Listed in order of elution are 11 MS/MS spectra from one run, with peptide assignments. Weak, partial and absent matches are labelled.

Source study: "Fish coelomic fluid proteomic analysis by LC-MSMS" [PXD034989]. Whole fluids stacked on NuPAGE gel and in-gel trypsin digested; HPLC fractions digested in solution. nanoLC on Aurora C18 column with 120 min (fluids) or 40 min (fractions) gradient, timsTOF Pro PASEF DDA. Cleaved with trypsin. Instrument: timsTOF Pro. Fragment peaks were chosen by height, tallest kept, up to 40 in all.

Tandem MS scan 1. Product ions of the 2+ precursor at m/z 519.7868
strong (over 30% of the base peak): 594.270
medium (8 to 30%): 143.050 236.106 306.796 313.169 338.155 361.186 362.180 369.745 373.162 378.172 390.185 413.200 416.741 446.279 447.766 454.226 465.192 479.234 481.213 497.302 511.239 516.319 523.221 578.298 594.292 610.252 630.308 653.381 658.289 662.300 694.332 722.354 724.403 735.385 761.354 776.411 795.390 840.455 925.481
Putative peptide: ISNAHAQAVK
Estimated confidence: near certain, 99%
Close rivals: -
Calculated mass: 1037.5618 Da
Residues the ladder does not order: S2-N3, A8-K10
Interpreted peaks: y5 516.32; b6 594.29; y6 653.38; b7 722.35; y7 724.40; y9 925.48

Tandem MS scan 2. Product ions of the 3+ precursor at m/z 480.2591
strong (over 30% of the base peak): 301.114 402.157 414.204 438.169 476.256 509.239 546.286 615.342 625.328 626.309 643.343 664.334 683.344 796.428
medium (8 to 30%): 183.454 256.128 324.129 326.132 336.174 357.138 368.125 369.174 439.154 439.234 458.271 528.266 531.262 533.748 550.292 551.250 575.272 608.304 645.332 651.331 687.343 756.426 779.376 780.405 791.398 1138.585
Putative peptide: KTANDIIHADNVK
Estimated confidence: very likely, 90%
Close rivals: -
Calculated mass: 1437.7576 Da
Residues the ladder does not order: K1-A3, N4-I6, A9-K13
Interpreted peaks: int AND 301.11; int HAD 324.13; int HADN 438.17; b10-H2O 2+ 531.26; y5 546.29; a6 615.34; b6-H2O 625.33; b6-NH3 626.31; b6 643.34; y6 683.34; b7 756.43; y7 796.43; y10 1138.59

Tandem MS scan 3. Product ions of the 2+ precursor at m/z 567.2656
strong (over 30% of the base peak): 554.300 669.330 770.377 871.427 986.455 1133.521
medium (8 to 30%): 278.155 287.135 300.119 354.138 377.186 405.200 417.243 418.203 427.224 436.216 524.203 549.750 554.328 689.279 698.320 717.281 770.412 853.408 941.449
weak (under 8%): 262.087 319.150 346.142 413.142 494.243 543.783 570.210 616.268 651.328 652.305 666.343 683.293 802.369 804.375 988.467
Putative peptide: FDTTDHIER
Estimated confidence: near certain, 99%
Close rivals: -
Calculated mass: 1132.5149 Da
Protein match: Hemopexin (hpxa, A0A8C7LPW4)
Residues the ladder does not order: I7-R9
Interpreted peaks: y2-NH3 287.14; b3-H2O 346.14; int TDH 354.14; y3 417.24; y7 2+ 436.22; y4 554.30; y5-H2O 651.33; y5-NH3 652.31; y5 669.33; b6 717.28; y6 770.38; y7-H2O 853.41; y7 871.43; y8 986.46; p 1133.52

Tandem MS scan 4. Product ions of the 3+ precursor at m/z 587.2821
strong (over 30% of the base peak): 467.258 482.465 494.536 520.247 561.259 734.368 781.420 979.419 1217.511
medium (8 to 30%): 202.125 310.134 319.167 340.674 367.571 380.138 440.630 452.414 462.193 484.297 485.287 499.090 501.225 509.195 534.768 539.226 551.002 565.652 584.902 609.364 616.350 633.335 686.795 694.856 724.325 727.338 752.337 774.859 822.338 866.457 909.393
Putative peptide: KQLNPAETGEMVDGDR
Estimated confidence: very likely, 90%
Close rivals: -
Calculated mass: 1758.8207 Da
Residues the ladder does not order: K1-Q2, L3-E7, T8-E10, D13-R16
Interpreted peaks: y4 462.19; b4-NH3 467.26; b10 2+ 534.77; y5 561.26; y13-H2O 2+ 686.80; b14-NH3 2+ 727.34; y14 2+ 752.34; b7 781.42; y9 979.42

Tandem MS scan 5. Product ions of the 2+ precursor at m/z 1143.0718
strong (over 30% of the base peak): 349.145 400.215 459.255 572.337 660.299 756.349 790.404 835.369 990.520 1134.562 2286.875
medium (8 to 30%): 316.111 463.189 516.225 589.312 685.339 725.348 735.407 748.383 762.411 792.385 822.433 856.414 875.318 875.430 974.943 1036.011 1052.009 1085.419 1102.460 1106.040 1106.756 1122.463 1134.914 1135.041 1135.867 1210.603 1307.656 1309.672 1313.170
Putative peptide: ITNANYLTSPGYPASYLPSQK
Estimated confidence: near certain, 99%
Close rivals: -
Calculated mass: 2284.1376 Da
Residues the ladder does not order: I1-T2, N3-A4, N5-L7, T8-S9, G11-Y12, P13-A14, P18-K21
Interpreted peaks: b4 400.22; y4 459.26; int NANY 463.19; y5 572.34; b6-NH3 660.30; y6 735.41; a7 762.41; b7 790.40; y7 822.43; y9 990.52; y19 2+ 1036.01; p-NH3 2+ 1134.56; y11 1210.60; y12 1307.66

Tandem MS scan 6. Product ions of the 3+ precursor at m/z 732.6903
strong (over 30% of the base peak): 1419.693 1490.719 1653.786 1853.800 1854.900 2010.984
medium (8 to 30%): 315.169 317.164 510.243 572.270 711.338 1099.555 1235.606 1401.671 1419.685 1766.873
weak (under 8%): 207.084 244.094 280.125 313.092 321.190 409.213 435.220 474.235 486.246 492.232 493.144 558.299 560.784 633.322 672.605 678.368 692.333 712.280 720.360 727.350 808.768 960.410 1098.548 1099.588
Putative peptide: GEGVSLYAPSHGLQEVYFDK
Estimated confidence: very likely, 90%
Close rivals: -
Calculated mass: 2195.0535 Da
Residues the ladder does not order: G1-G3, V4-S5, P9-S10, G12-V16, F18-K20
Interpreted peaks: b3 244.09; y3 409.21; y4 572.27; y9 1098.55; y10 1235.61; y12-H2O 1401.67; y12 1419.69; y13 1490.72; y14 1653.79; y15 1766.87

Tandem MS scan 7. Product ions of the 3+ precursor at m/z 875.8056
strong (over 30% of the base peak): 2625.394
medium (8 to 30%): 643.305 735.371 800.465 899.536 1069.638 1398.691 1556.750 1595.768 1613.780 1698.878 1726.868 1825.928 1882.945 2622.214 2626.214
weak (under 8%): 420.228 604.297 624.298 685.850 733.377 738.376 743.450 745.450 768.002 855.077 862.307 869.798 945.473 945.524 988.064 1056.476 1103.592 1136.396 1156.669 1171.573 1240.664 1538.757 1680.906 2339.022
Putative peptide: VYHSHLHAPQDIASGLVGPLIIC[+57.0215]K
Estimated confidence: very likely, 90%
Close rivals: -
Calculated mass: 2624.3897 Da
Protein match: ferroxidase (cp, A0A1S3KL83)
Residues the ladder does not order: V1-H5, L6-A8, P9-D11, P19-I21, I22-K24
Interpreted peaks: y3 420.23; b5 624.30; b11 2+ 643.31; b13 2+ 735.37; y6 743.45; y7 800.47; p-H2O 3+ 869.80; y8 899.54; b8 945.47; y10 1069.64; b21 2+ 1103.59; y11 1156.67; b12 1398.69; b14-H2O 1538.76; b14 1556.75; b15-H2O 1595.77; b15 1613.78; y16 1680.91; a16 1698.88; b16 1726.87; b17 1825.93; b18 1882.95; p 2625.39

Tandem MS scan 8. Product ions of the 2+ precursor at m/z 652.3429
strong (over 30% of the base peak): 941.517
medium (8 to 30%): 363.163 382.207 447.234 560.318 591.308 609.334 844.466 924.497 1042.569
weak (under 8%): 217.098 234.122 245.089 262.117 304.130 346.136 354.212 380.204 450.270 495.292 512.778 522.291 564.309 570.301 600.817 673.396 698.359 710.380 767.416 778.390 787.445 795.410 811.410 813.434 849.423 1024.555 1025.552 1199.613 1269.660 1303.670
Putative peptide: NFTPGNILNWK
Estimated confidence: near certain, 99%
Close rivals: -
Calculated mass: 1302.6721 Da
Residues the ladder does not order: N1-F2, N9-K11
Interpreted peaks: a2 234.12; b2-NH3 245.09; b2 262.12; b3-NH3 346.14; b3 363.16; int PGNI 382.21; y3 447.23; int PGNIL 495.29; y9-H2O 2+ 512.78; y4 560.32; int PGNILN 609.33; y5 673.40; y6 787.45; y7 844.47; y8-NH3 924.50; y8 941.52; y9-H2O 1024.56; y9-NH3 1025.55; y9 1042.57; p 1303.67

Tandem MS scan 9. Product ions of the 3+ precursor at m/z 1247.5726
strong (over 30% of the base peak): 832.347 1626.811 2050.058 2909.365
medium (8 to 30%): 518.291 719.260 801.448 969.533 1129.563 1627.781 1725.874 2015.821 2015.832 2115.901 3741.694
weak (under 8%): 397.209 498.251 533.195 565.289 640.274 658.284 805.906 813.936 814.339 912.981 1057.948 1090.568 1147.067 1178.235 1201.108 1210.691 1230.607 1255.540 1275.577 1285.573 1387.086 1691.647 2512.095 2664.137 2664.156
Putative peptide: DSGWSGEIPTC[+57.0215]EEGGEPQVVPAEVTC[+57.0215]PAPSVANSVK
Estimated confidence: very likely, 90%
Close rivals: -
Calculated mass: 3739.6982 Da
Residues the ladder does not order: D1-S5, G6-E7, P9-E13, G14-E16, P17-Q18, P21-V24, P27-A28, P29-V31, A32-K36
Interpreted peaks: int GEIP 397.21; int PAEVT 498.25; y5 518.29; b5 533.20; y11 2+ 565.29; int PAEVTC[+57.0215] 658.28; b7 719.26; y8 801.45; b8-H2O 814.34; b8 832.35; y18 2+ 912.98; y10 969.53; y11 1129.56; y23 2+ 1147.07; y12 1230.61; y16 1626.81; b16 1691.65; y17 1725.87; b19 2015.83; y20 2050.06; y28 2909.37

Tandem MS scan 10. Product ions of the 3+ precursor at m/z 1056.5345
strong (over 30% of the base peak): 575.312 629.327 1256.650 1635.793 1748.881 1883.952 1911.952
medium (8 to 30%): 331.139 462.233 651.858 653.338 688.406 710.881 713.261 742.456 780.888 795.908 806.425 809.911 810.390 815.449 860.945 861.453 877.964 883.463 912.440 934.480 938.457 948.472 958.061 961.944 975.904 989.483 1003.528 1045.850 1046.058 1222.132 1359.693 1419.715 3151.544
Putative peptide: KIGLSELFDSTNLC[+57.0215]GLYPDNELLLTDAR
Estimated confidence: very likely, 90%
Close rivals: -
Calculated mass: 3166.5856 Da
Protein match: Plasma protease C1 inhibitor (LOC106602690, A0A1S3RGH0)
Residues the ladder does not order: K1-D9, S10-N12, L13-G15, P18-L22, T25-R28
Interpreted peaks: y4 462.23; y5 575.31; b12 2+ 653.34; y6 688.41; b14-H2O 2+ 780.89; b9 1003.53; y11 1256.65; y12 1419.72; b15 1635.79; b16 1748.88; a17 1883.95; b17 1911.95

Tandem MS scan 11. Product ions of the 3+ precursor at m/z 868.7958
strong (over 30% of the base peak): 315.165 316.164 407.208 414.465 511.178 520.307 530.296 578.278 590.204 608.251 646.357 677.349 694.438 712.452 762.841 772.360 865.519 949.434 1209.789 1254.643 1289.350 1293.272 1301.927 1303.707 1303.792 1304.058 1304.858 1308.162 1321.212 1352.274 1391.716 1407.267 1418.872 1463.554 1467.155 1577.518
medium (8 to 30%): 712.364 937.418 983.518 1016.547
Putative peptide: TNVFLAPISISAVLTQLSM[+15.9949]GASPDR
Estimated confidence: toss-up, 60%
Close rivals: -
Interpreted peaks: b3 315.17; b6 646.36; y8-CH4SO 772.36; y9 949.43